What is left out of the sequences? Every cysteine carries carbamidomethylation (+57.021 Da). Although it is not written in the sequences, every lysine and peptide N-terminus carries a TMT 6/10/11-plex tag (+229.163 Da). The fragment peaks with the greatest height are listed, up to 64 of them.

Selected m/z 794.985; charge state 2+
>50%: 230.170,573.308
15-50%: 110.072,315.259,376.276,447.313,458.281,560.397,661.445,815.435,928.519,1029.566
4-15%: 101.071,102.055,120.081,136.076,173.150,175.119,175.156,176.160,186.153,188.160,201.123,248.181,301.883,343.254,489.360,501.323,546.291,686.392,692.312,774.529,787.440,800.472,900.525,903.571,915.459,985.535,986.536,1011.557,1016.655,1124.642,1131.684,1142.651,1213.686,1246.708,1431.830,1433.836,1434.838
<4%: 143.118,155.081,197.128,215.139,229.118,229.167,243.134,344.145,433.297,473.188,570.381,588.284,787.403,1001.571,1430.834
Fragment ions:
376.276 y(1) +K
447.313 y(2) +A
560.397 y(3) +L
661.445 y(4) +T
774.529 y(5) +L
903.571 y(6) +E
1016.655 y(7) +L
1131.684 y(8) +D
1246.708 y(9) +D
343.254 b(1) +I
458.281 b(2) +D
573.308 b(3) +D
686.392 b(4) +L
815.435 b(5) +E
928.519 b(6) +L
1029.566 b(7) +T
1142.651 b(8) +L
1213.686 b(9) +A
1011.557 b(7)-H2O
1124.642 b(8)-H2O
315.259 a(1)
787.440 a(5)
900.525 a(6)
1001.571 a(7)
197.128 LT-H2O internal
201.123 DL-CO internal
215.139 LT internal
229.118 DL internal
243.134 LE internal
344.145 DDL internal
473.188 DDLE internal
102.055 immonium E
230.170 whole tag
Best hit: IDDLELTLAK
Est. probability: 99%
PTMs: only the fixed ones
Molecular formula: C66[13C]8H127N13[15N]2O22
Intensity explained: 76%
Bonds covered: 9 of 9
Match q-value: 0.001
Observed mass: 1587.955 Da
Specificity: one end was not made by the enzyme

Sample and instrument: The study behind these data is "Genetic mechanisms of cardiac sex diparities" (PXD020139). The sample was sourced from Mus musculus. Experimental condition: material: heart; mixed conditions: sexes and strains or genotypes in one TMT set; fraction: 3. Enzyme used for proteolysis: trypsin. The instrument was Q Exactive HF, and the fragmentation method was HCD.